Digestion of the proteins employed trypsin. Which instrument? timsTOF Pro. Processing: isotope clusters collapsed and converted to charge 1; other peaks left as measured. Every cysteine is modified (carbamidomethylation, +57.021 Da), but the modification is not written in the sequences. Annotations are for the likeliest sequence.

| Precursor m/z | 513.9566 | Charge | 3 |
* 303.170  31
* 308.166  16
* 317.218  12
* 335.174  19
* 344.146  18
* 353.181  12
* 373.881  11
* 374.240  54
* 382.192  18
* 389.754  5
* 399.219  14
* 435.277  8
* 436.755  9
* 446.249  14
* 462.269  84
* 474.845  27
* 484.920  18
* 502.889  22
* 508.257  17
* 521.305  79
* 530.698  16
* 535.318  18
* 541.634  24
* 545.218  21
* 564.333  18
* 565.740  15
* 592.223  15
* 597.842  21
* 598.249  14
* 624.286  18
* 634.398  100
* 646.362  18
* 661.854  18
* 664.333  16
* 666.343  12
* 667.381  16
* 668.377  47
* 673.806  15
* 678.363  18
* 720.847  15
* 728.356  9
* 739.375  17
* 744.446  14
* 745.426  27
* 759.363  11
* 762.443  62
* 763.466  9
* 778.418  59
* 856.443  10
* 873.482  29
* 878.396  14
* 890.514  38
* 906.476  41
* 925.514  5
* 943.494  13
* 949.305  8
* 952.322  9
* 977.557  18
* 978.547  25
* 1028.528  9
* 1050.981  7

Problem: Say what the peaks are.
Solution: 634.398 y6 | 462.269 b4 | 521.305 y5 | 762.443 y7 | 778.418 b7 | 374.240 y4 | 906.476 b8 | 890.514 y8 | 873.482 y8-NH3 | 745.426 y7-NH3 | 977.557 y9 | 317.218 y3

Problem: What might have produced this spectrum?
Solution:
1. KVYATSQQIFGAVK - 99%

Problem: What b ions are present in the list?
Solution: b4, b7 and b8.

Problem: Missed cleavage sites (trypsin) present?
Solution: 1 found, after K1.

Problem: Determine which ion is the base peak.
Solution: You are looking at y6 at m/z 634.398, which corresponds to the last 6 residues (IFGAVK), charge 1+.

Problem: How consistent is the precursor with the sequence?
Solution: The calculated m/z comes out at 513.9558, for an error of +1.5 ppm.